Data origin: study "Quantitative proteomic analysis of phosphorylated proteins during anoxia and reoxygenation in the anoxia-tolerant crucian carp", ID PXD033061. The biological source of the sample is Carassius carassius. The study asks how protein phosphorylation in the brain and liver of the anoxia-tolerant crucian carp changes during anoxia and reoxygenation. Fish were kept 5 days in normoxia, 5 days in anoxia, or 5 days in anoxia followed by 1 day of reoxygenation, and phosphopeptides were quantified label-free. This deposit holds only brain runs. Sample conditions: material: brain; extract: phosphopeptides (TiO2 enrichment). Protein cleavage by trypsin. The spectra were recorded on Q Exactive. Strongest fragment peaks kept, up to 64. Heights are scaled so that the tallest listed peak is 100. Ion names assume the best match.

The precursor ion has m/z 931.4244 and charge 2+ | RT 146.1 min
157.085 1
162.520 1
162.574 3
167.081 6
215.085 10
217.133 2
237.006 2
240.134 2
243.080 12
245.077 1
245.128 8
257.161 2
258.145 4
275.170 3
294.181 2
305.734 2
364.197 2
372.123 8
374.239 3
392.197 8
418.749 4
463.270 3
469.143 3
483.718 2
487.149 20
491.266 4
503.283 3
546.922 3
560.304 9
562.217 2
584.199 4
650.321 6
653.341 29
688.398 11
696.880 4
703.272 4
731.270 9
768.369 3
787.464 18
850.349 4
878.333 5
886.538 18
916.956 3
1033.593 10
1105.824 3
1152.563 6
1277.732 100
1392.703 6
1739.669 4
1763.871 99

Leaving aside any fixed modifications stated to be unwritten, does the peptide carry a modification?
Yes, it carries acetylation on the N-terminus and phosphorylation on S1.

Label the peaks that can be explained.
y11 1277.732, b4-H3PO4 487.149, y8 886.538, y7 787.464, b2-H3PO4 243.080, y6 688.398, y9 1033.593, y5 560.304, b6-H3PO4 731.270, int. PF 245.128, b3-H3PO4 372.123, int. PFF 392.197, b7-H3PO4 878.333, int. PFFV 491.266, y12(2+) 696.880, y2-NH3 258.145, b5-H3PO4 584.199, y4 503.283, y2 275.170, y3 374.239, int. PF-CO 217.133, y2-H2O 257.161, int. ED 245.077

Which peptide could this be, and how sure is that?
  (+42.01)-S(+79.97)MEDPFFVVKGEVQK 99%

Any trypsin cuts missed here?
Number missed: 1, directly after K10.

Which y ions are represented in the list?
y2, y3, y4, y5, y6, y7, y8, y9, y11 and y12.

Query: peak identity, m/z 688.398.
The peak at m/z 688.398 is assigned to y6, which represents the last 6 residues (KGEVQK), charge 1+.